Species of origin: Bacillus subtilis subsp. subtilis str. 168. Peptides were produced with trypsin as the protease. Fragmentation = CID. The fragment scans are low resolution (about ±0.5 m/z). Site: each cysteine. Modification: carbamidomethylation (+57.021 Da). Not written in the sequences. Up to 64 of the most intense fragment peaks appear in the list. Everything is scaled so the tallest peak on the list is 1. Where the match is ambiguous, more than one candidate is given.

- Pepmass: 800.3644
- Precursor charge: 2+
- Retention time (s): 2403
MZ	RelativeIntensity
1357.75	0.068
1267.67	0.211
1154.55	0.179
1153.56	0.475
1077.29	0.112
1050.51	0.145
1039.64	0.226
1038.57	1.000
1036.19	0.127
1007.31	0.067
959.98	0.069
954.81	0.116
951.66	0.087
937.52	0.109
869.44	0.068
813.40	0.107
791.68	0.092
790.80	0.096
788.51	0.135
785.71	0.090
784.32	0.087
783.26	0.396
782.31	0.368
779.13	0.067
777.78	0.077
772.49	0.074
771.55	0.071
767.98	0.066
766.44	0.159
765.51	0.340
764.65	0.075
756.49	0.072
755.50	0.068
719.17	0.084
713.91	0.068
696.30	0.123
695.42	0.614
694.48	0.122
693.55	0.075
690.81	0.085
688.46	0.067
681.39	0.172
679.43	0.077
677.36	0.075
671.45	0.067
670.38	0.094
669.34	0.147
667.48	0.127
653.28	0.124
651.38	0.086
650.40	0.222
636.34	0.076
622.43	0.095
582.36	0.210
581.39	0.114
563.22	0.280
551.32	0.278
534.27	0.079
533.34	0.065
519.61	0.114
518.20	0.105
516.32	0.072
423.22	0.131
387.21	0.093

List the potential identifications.
EIGFSEDEAAQFEK [99%]

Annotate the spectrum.
m/z 1153.56: y10
m/z 551.32: y4
m/z 1154.55: y10 13C
m/z 423.22: y3
m/z 937.52: y8
m/z 622.43: y5
m/z 679.43: y12^2
m/z 693.55: y6
m/z 516.32: b5-H2O
m/z 1357.75: y12
m/z 533.34: y4-H2O